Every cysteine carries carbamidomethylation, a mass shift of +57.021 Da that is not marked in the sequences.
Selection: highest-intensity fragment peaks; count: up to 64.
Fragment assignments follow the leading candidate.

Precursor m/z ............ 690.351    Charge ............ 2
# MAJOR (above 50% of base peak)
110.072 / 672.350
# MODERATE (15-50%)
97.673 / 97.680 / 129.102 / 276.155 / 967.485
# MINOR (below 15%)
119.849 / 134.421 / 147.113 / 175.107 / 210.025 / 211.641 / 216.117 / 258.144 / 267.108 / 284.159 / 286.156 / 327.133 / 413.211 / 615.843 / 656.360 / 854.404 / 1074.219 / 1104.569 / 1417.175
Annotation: immonium H = 110.072, y1-H2O = 129.102, y1 = 147.113, y2-H2O = 258.144, int. HE = 267.108, y2 = 276.155, y3 = 413.211, b6 = 854.404, b7 = 967.485
Interpretation: YREEYLLHEK, probability 90%
Modified residues: none | Monoisotopic mass: 1378.6881 Da | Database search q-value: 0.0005 | From protein: Uncharacterized protein (LtaPh_3432800, A0A640KTP6) | Position in protein: 116-125 | Protein's organism: Leishmania tarentolae | Precursor neutral mass: 1378.687 Da

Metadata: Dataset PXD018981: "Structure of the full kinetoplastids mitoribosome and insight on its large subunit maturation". The study's record names Leishmania tarentolae and Trypanosoma cruzi cruzi. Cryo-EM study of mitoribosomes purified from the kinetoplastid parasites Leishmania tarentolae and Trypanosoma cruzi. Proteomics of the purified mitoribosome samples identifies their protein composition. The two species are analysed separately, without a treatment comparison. Proteolytic enzyme: trypsin. Mass spectrometer Q Exactive, fragmentation HCD.